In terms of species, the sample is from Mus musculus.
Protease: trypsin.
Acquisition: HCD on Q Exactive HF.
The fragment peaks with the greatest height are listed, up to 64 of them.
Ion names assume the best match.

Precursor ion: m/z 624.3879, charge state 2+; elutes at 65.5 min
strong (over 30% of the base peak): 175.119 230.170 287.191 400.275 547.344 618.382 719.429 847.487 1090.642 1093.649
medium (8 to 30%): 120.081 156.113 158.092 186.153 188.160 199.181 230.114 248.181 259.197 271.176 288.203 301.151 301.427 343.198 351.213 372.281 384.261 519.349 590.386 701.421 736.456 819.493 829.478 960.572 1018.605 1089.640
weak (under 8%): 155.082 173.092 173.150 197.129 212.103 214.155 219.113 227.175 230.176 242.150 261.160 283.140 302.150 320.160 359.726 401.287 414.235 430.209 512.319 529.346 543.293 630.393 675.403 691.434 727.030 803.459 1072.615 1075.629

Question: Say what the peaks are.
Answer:
- 175.12: y1 +R
- 288.20: y2 +I
- 401.29: y3 +L
- 529.35: y4 +Q
- 630.39: y5 +T
- 287.19: b1 +[+229.1629]-G
- 400.28: b2 +L
- 547.34: b3 +F
- 618.38: b4 +A
- 719.43: b5 +T
- 847.49: b6 +Q
- 960.57: b7 +L
- 158.09: y1-NH3
- 271.18: y2-NH3
- 384.26: y3-NH3
- 512.32: y4-NH3
- 829.48: b6-H2O
- 259.20: a1
- 372.28: a2
- 519.35: a3
- 590.39: a4
- 691.43: a5
- 819.49: a6
- 155.08: internal AT-H2O
- 173.09: internal AT
- 199.18: internal LI-CO
- 212.10: internal TQ-H2O
- 214.16: internal QL-CO
- 219.11: internal FA
- 227.18: internal LI
- 230.11: internal TQ
- 242.15: internal QL
- 261.16: internal LF
- 283.14: internal ATQ-H2O
- 301.15: internal ATQ
- 302.15: internal FAT-H2O
- 320.16: internal FAT
- 343.20: internal TQL
- 414.24: internal ATQL
- 120.08: imm. F
- 230.17: tag ion

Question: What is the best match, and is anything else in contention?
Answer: [+229.1629]-GLFATQLIR, confident, 99%

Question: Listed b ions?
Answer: b1, b2, b3, b4, b5, b6 and b7.

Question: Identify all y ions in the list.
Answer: y1, y2, y3, y4 and y5.